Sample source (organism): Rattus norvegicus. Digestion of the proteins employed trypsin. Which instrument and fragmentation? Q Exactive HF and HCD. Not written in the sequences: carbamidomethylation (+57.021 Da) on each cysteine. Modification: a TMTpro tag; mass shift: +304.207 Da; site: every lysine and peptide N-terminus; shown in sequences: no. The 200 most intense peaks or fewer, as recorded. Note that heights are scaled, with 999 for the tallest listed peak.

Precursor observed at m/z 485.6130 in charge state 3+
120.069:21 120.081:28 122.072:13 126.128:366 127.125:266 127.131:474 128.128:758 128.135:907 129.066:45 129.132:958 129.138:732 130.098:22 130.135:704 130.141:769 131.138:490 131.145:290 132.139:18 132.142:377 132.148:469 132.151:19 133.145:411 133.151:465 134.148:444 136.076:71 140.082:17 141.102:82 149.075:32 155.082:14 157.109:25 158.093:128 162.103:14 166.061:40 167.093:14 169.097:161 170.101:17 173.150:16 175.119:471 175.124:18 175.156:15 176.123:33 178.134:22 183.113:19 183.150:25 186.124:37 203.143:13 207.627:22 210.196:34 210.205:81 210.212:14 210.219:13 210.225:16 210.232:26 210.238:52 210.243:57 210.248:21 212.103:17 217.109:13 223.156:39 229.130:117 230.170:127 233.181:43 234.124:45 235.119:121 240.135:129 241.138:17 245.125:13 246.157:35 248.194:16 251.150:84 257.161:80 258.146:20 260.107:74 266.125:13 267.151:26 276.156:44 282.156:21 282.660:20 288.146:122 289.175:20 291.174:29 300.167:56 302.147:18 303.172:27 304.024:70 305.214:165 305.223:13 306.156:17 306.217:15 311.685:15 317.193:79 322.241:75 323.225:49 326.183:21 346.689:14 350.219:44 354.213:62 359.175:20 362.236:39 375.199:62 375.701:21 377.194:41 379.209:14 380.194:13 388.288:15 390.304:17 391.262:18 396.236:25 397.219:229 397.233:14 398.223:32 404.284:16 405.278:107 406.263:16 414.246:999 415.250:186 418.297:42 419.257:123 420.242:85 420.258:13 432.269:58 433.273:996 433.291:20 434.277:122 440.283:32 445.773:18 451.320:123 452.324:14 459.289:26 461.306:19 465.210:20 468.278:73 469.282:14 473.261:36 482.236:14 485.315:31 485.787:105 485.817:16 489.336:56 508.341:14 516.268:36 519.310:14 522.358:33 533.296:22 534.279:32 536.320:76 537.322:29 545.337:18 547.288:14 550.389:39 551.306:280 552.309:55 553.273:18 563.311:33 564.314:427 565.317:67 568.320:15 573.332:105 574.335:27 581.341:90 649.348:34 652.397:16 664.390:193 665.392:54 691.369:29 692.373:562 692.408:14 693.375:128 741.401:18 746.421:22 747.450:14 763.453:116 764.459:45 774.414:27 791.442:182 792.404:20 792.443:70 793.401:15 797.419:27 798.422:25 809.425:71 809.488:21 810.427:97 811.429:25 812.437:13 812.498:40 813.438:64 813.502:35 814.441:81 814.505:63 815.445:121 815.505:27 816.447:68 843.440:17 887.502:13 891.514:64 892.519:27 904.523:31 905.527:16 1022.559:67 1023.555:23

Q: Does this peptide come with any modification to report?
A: No modification to report.

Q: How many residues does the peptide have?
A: Its length is 10 residues.

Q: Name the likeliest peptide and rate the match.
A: QMQVLHPAAR [secure, 99%]

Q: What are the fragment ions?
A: 126.128 = tag reporter, 127.125 = tag reporter, 127.131 = tag reporter, 128.128 = tag reporter, 128.135 = tag reporter, 129.132 = tag reporter, 129.138 = tag reporter, 130.135 = tag reporter, 130.141 = tag reporter, 131.138 = tag reporter, 131.145 = tag reporter, 132.139 = tag reporter, 132.142 = tag reporter, 132.148 = tag reporter, 132.151 = tag reporter, 133.145 = tag reporter, 133.151 = tag reporter, 134.148 = tag reporter, 141.102 = int. PA-CO, 157.109 = y1-H2O, 158.093 = y1-NH3, 169.097 = int. PA, 170.101 = int. PA isotope, 175.119 = y1, 176.123 = y1 isotope, 207.627 = y4++, 223.156 = int. LH-CO, 229.130 = y2-NH3, 235.119 = int. HP, 240.135 = int. PAA, 241.138 = int. PAA isotope, 246.157 = y2, 251.150 = int. LH, 260.107 = int. MQ, 276.156 = y5++, 300.167 = y3-NH3, 305.214 = intact tag, 306.156 = int. HPA, 306.217 = intact tag isotope, 317.193 = y3, 350.219 = int. VLH, 359.175 = int. MQV, 377.194 = int. HPAA, 396.236 = y4-H2O, 397.219 = y4-NH3, 398.223 = y4-NH3 isotope, 405.278 = a1, 414.246 = y4, 415.250 = y4 isotope, 433.273 = b1, 434.277 = b1 isotope, 534.279 = y5-NH3, 536.320 = a2, 537.322 = a2 isotope, 547.288 = b2-NH3, 551.306 = y5, 552.309 = y5 isotope, 564.314 = b2, 565.317 = b2 isotope, 664.390 = y6, 665.392 = y6 isotope, 692.373 = b3, 693.375 = b3 isotope, 763.453 = y7, 764.459 = y7 isotope, 774.414 = b4-NH3, 791.442 = b4, 792.443 = b4 isotope, 887.502 = b5-NH3, 891.514 = y8, 892.519 = y8 isotope, 904.523 = b5, 905.527 = b5 isotope, 1022.559 = y9, 1023.555 = y9 isotope

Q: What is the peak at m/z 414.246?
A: That's y4 at m/z 414.246, in other words the last 4 residues (PAAR), charge 1+.

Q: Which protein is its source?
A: T-complex protein 1 subunit delta (Cct4, Q7TPB1), residues 80 to 89.